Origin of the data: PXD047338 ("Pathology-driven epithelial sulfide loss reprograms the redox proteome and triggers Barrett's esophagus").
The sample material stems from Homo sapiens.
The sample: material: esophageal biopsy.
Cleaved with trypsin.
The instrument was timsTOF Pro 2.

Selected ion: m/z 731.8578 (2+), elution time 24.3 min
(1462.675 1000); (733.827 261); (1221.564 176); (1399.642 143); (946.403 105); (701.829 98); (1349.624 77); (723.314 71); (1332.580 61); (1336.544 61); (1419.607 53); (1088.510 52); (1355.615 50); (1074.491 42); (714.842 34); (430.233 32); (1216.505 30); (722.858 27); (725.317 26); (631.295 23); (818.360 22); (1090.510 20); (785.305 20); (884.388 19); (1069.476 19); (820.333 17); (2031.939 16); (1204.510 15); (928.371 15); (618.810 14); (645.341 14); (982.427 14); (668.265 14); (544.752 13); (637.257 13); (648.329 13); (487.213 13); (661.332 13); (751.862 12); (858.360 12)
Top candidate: IQFKQDDGTGPEK
Assignment confidence: high
Molecular formula: C63H99N17O23 | Calculated mass: 1461.7100 Da | Bonds covered: 6 of 12 | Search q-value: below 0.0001 | Protein's organism: Homo sapiens | Measured neutral mass: 1461.701 Da | Order not fixed by the main ion series: Q5-T9, P11-K13
Annotated peaks: y4 at 430.23, y9 at 946.40, y10 +K at 1074.49, y11 +F at 1221.56, y12 +Q at 1349.62, b10 at 1090.51, precursor-H2O++ at 722.86